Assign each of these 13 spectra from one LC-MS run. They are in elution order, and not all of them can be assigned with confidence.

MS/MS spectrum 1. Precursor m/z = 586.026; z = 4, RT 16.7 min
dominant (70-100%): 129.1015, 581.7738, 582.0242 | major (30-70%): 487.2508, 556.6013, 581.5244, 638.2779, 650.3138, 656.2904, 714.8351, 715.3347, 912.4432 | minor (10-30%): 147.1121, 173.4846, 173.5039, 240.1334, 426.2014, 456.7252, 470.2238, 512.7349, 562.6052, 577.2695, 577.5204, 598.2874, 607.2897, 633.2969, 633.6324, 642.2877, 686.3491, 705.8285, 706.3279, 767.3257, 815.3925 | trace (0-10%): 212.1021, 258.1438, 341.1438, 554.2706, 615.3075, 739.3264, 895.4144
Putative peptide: EGEKPDEKESGDKPEAQKPNE [strong, 90%]
Theoretical neutral mass: 2340.0717 Da
From protein: Hypoxia up-regulated protein 1 (Hyou1, Q9JKR6)
Residues: 648-668
Protein's organism: Mus musculus
Cleavage: one end was not made by the enzyme
Order not shown by the fragments: E1-K4, P5-D6, E7-K8, S10-K13, K18-E21
Marked peaks:
582.0242	precursor-NH3^4+ iso1
581.7738	precursor-NH3^4+
487.2508	y4
581.5244	precursor-H2O^4+
650.3138	y12^2+
638.2779	b6-H2O
715.3347	y13^2+ iso1
912.4432	y8
714.8351	y13^2+
656.2904	b6
633.6324	y17^3+ iso1
240.1334	int(EK-H2O)
706.3279	b13-H2O^2+
456.7252	y8^2+
633.2969	y17^3+
562.6052	y15^3+
686.3491	y6
705.8285	y13-H2O^2+
815.3925	y7
767.3257	b7-H2O
598.2874	y5-NH3
512.7349	b9-H2O^2+
470.2238	y4-NH3
426.2014	b4-H2O
258.1438	int(EK)
341.1438	y3-H2O
895.4144	b8-H2O
212.1021	int(PN)
615.3075	y5

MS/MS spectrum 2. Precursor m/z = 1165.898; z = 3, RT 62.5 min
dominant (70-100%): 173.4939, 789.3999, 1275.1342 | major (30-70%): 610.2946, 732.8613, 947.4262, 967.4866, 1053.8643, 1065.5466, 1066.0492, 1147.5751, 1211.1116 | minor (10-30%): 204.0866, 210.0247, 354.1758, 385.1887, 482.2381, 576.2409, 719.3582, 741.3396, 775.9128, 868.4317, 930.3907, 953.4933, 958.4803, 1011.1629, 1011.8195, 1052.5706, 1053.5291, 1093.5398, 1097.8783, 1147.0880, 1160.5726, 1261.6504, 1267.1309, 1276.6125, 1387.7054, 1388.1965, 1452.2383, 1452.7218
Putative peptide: RPTEQQQPQPHHIPTSAPVYQQPQQQQMTS [strong, 90%]
Theoretical neutral mass: 3494.6749 Da
From protein: LIM and SH3 domain protein 1 (Lasp1, Q61792)
Residues: 154-183
Protein's organism: Mus musculus
Cleavage: one end was not made by the enzyme
Order not shown by the fragments: R1-Q7, P8-Q9, P10-H12, P14-A17, P18-V19, P23-Q24, Q25-S30
Marked peaks:
1275.1342	b22^2+
789.3999	b13^2+
967.4866	b17^2+
1066.0492	b19^2+ iso1
732.8613	b12^2+
947.4262	y8
1065.5466	b19^2+
1211.1116	b21^2+
610.2946	int(PQQQQ)
1388.1965	b24^2+ iso1
1093.5398	b9
958.4803	b17-H2O^2+
1147.0880	b20^2+
482.2381	int(QQQP)
354.1758	int(QQP)
930.3907	y8-NH3
1387.7054	b24^2+
868.4317	b7
576.2409	y5-H2O
741.3396	int(PQQQQM)

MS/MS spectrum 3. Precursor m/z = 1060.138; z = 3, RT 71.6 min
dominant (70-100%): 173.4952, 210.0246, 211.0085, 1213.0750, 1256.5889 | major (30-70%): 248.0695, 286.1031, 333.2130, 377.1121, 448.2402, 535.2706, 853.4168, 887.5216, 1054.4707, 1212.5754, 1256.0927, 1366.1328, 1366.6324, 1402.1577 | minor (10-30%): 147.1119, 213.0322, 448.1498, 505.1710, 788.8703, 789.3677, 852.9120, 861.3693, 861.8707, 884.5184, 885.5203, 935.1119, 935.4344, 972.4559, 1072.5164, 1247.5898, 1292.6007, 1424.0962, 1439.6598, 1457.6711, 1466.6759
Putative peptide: SC(cam)EAGYSPSYKEDKHFGYTSYSVSN(deam)SVK [very strong, 99%]
Theoretical neutral mass: 3177.3873 Da
From protein: Cathepsin B (Ctsb, P10605)
Residues: 210-237
Protein's organism: Mus musculus
Order not shown by the fragments: S1-C2, P8-D13, G17-Y18, T19-V23, S26-V27
Marked peaks:
1213.0750	y21^2+ iso1
1256.5889	y22^2+ iso1
1054.4707	precursor-NH3^3+
1366.6324	y24^2+ iso1
248.0695	b2
333.2130	y3
377.1121	b3
1212.5754	y21^2+
853.4168	y15^2+ iso1
1256.0927	y22^2+
1366.1328	y24^2+
535.2706	y5
448.2402	y4
852.9120	y15^2+
1292.6007	y12
789.3677	y14^2+ iso1
861.8707	b15-H2O^2+ iso1
788.8703	y14^2+
448.1498	b4
1439.6598	y13
505.1710	b5
147.1119	y1
1457.6711	y26-NH3^2+
861.3693	b15-H2O^2+
1072.5164	y10
1247.5898	y22-NH3^2+

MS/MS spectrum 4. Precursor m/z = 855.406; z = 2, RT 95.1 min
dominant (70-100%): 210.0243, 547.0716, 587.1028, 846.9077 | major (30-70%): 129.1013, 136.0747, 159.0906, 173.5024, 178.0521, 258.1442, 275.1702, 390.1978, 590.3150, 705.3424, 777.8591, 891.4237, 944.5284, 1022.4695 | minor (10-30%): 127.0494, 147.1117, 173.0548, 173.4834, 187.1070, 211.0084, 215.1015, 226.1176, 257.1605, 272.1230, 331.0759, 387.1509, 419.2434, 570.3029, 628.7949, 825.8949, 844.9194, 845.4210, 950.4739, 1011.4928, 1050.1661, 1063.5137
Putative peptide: PQGELYMWDSIDQK [strong, 90%]
Theoretical neutral mass: 1708.7767 Da
From protein: 1-phosphatidylinositol 4,5-bisphosphate phosphodiesterase gamma-2 (Plcg2, Q8CIH5)
Residues: 477-490
Protein's organism: Mus musculus
Order not shown by the fragments: P1-Q2, G3-Y6, S10-I11
Marked peaks:
891.4237	y7
705.3424	y6
275.1702	y2
129.1013	y1-H2O
1022.4695	y8
136.0747	Imm-Y
590.3150	y5
159.0906	Imm-W
390.1978	y3
258.1442	y2-NH3
257.1605	y2-H2O
147.1117	y1
226.1176	b2

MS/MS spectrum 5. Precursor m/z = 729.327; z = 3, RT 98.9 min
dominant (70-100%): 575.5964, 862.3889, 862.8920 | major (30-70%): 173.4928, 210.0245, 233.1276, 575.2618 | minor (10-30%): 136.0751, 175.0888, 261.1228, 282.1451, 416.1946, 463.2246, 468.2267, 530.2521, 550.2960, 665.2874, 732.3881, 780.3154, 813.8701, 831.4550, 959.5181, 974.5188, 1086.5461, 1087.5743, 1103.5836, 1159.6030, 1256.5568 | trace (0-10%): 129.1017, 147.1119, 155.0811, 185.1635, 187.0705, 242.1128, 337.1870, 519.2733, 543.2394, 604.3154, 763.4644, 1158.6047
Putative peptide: MAPYPPC(cam)IPEHLDSN(deam)SSNR [strong, 85%] or anything else [very weak, 15%]
Theoretical neutral mass: 2184.9568 Da
From protein: Diacylglycerol lipase-beta (Daglb, Q91WC9)
Residues: 162-180
Protein's organism: Mus musculus
Order not shown by the fragments: M1-P5, P6-I8, P9-L12, S14-N15, S16-R19
Marked peaks:
862.8920	b15^2+ iso1
862.3889	b15^2+
463.2246	y4
813.8701	y14^2+
665.2874	y6
1256.5568	y11
780.3154	y7
175.0888	a2
136.0751	Imm-Y
468.2267	int(PPC(cam)I)

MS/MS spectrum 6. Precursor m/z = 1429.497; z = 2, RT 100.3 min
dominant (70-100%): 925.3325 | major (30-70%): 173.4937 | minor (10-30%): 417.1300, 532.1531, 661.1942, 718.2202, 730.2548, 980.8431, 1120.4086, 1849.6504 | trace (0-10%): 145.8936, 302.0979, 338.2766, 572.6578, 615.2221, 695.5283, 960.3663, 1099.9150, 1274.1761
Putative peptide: C(pyrocam)IC(cam)DEGYQPPMC(cam)EDC(cam)PSC(cam)GSHC(cam)R [weak, 40%] or anything else [weak, 60%]
Marked peaks:
925.3325	y15^2+
718.2202	b6
1120.4086	y9
730.2548	int(PPMC(cam)ED)
532.1531	b4
417.1300	b3
661.1942	b5
1849.6504	y15
980.8431	y16-NH3^2+
302.0979	int(DEG)
960.3663	y8
615.2221	int(PPMC(cam)E)

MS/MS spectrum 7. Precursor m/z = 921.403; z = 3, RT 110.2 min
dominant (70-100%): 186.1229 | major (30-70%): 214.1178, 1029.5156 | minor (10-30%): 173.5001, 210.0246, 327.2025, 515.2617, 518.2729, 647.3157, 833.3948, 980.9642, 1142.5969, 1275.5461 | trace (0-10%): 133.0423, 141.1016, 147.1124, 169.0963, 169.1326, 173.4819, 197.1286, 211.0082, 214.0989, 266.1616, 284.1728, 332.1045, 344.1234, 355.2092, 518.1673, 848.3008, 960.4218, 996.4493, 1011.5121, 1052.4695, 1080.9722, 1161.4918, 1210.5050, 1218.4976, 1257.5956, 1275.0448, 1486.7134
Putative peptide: NVIDC(cam)GNAGSC(cam)EGGNDLPVWEYAHK [very strong, 99%]
Theoretical neutral mass: 2761.1861 Da
From protein: Cathepsin Z (Ctsz, Q9WUU7)
Residues: 124-148
Protein's organism: Mus musculus
Cleavage: one end was not made by the enzyme
Order not shown by the fragments: N1-V2, D4-C5, N7-D16, P18-V19
Marked peaks:
186.1229	a2
1029.5156	y8
214.1178	b2
833.3948	y6
327.2025	b3
518.2729	y4
515.2617	y8^2+
647.3157	y5
1275.5461	y23^2+ iso1
1142.5969	y9
355.2092	y3
284.1728	y2
169.1326	int(PV-CO)
1218.4976	y22^2+
1011.5121	y8-H2O
1275.0448	y23^2+
332.1045	int(C(cam)GN)
1080.9722	y20^2+
266.1616	y2-H2O
147.1124	y1
1052.4695	y19^2+
133.0423	Imm-C(cam)
197.1286	int(PV)

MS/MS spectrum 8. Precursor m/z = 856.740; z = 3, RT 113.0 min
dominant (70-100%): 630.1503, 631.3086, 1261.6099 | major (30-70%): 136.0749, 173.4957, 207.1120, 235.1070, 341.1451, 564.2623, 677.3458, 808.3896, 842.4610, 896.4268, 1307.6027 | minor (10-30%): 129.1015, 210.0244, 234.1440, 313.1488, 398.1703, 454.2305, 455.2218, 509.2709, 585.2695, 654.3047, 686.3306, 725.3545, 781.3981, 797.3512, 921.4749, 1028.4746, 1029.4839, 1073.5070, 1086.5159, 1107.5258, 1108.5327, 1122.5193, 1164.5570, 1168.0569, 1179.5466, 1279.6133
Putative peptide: SFYLNRDPEGQPGGELMLGGTDSK [very strong, 99%]
Theoretical neutral mass: 2567.1962 Da
Cleavage: one end was not made by the enzyme
Order not shown by the fragments: S1-F2, N5-R6, P8-E9, G14-E15, G19-D22, S23-K24
Marked peaks:
631.3086	y13^2+
1261.6099	y13
1307.6027	b11
564.2623	y6
207.1120	a2
677.3458	y7
808.3896	y8
136.0749	Imm-Y
235.1070	b2
341.1451	int(PGGE)
896.4268	b7
921.4749	y9
398.1703	b3
234.1440	y2
1179.5466	b10
1029.4839	y20^2+
1164.5570	y12
1279.6133	a11
454.2305	int(PGGEL)
686.3306	y14-H2O^2+
585.2695	int(PGGELM)
1122.5193	b9
1108.5327	y11 iso1
129.1015	y1-H2O
654.3047	b11^2+
781.3981	b6
1107.5258	y11

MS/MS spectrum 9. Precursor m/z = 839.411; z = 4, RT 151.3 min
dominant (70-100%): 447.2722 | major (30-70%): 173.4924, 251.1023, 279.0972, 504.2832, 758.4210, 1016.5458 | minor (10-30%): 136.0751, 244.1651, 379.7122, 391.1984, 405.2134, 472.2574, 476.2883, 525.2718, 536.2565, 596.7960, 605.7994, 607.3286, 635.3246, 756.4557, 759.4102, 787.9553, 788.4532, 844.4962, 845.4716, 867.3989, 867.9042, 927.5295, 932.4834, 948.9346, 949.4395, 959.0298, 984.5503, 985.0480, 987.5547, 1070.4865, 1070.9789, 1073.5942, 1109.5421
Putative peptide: unidentified

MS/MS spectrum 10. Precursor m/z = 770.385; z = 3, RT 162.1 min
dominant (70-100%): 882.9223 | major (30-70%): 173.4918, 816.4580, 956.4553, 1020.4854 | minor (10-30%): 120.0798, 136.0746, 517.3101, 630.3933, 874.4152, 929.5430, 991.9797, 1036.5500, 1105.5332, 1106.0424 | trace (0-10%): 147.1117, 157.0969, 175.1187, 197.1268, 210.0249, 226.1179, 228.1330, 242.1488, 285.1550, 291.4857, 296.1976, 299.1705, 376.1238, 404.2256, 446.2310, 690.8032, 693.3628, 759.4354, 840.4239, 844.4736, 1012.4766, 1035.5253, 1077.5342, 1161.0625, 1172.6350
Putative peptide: VGIGAFPTEQDNEIGELLQTR, carrying a sodium ion in place of a proton (+21.982 Da) at an undetermined site [strong, 90%]
From protein: Adenylosuccinate synthetase isozyme 2 (Adss2, P46664)
Residues: 304-324
Protein's organism: Mus musculus
Marked peaks:
882.9223	y15^2+
1020.4854	y18^2+
816.4580	y7
956.4553	y16^2+
1106.0424	y20^2+ iso1
517.3101	y4
1105.5332	y20^2+
929.5430	y8
991.9797	y17^2+
120.0798	Imm-F
630.3933	y5
874.4152	y15-NH3^2+
759.4354	y6
1172.6350	y10
175.1187	y1
242.1488	int(LQ)
157.0969	b2
299.1705	int(GIGA)
228.1330	int(GIG)
404.2256	y3

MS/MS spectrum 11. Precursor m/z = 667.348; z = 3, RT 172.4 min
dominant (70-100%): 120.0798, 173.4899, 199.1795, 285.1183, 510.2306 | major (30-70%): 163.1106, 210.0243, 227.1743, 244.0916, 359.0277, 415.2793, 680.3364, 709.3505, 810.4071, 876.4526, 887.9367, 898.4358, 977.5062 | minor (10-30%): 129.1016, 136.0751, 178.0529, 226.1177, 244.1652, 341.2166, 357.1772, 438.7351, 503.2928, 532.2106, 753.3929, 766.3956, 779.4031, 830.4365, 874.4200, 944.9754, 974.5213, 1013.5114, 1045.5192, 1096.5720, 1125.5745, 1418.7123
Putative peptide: IINELPQFFPVGLPQHE with a sodium ion in place of a proton (+21.982 Da) (unlocalised) [strong, 90%]
From protein: Replication protein A 14 kDa subunit (Rpa3, Q9CQ71)
Residues: 105-121
Protein's organism: Mus musculus
Marked peaks:
120.0798	Imm-F
199.1795	a2
510.2306	y4
285.1183	y2
876.4526	y8
977.5062	b8
227.1743	b2
680.3364	y6
830.4365	b7
438.7351	y8^2+
779.4031	y7
341.2166	b3
226.1177	int(PQ)

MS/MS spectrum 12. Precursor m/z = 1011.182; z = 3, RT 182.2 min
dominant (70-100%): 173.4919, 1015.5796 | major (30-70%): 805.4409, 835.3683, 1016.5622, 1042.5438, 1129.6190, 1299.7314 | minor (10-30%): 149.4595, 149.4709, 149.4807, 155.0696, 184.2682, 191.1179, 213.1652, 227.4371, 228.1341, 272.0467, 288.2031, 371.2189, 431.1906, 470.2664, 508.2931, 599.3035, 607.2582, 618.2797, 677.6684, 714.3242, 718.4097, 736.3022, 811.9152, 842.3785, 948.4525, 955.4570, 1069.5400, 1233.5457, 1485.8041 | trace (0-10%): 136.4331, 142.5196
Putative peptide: AFADAMEVIPSTLAEN(deam)AGLNPISTVTELR [weak, 40%] or anything else [weak, 60%]
Marked peaks:
1015.5796	y9
1129.6190	y10
1299.7314	y12
805.4409	y7
835.3683	b8
1042.5438	y20^2+
948.4525	b9
288.2031	y2
508.2931	y9^2+
736.3022	b7
599.3035	int(PSTLAE)
607.2582	b6
718.4097	y6
1485.8041	y14
191.1179	a2
228.1341	int(LN)

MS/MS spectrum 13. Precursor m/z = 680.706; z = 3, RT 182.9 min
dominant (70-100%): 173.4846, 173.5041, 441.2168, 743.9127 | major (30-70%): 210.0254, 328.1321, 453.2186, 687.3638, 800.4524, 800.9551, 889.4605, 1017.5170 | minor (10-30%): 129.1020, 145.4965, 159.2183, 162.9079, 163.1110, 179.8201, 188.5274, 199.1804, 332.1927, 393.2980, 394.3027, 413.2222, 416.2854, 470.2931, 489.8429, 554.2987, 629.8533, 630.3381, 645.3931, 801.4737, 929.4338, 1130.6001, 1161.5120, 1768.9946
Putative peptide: C(pyrocam)ALLILDKIQDESLINAK [moderate, 70%] or anything else [very weak, 30%]
Marked peaks:
743.9127	y13^2+
441.2168	b4
328.1321	b3
800.9551	y14^2+ iso1
1017.5170	y9
800.4524	y14^2+
687.3638	y12^2+
889.4605	y8
1130.6001	y10
332.1927	y3
470.2931	int(ILDK)
129.1020	y1-H2O
629.8533	y11^2+
554.2987	b5
645.3931	y6
413.2222	a4

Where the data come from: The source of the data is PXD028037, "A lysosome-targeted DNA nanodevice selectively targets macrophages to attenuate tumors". The sample under study is from Mus musculus. Digestion protease: trypsin. The peptide ions were fragmented by HCD; the mass spectrometer was Orbitrap Fusion Lumos.